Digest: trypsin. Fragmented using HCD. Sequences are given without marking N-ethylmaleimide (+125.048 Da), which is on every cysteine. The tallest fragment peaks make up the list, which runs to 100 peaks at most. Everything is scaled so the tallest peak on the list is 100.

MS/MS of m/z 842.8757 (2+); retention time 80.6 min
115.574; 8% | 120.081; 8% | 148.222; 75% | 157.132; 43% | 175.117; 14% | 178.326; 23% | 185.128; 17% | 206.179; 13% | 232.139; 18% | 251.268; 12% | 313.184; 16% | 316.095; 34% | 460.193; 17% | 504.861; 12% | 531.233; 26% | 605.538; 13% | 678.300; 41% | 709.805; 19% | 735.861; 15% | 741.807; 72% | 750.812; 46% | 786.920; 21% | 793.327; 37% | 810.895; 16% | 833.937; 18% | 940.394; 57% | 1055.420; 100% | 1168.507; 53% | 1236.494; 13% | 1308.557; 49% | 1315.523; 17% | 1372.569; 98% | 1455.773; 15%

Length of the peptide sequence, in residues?
A total of 14 residues.

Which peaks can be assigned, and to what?
| m/z | ion |
|---|---|
| 120.081 | immonium F |
| 157.132 | a2 |
| 175.117 | y1 |
| 185.128 | b2 |
| 232.139 | y2 |
| 313.184 | b3 |
| 460.193 | y3 |
| 531.233 | y4 |
| 678.300 | y5 |
| 741.807 | y12-H2O^2+ |
| 750.812 | y12^2+ |
| 793.327 | y6 |
| 940.394 | y7 |
| 1055.420 | y8 |
| 1168.507 | y9 |
| 1308.557 | y11-CH4SO |
| 1372.569 | y11 |

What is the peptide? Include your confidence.
#1 AIQGM[Oxidation]LDFDFACGR, secure

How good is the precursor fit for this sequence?
Computed m/z 842.8765, giving -1.0 ppm error.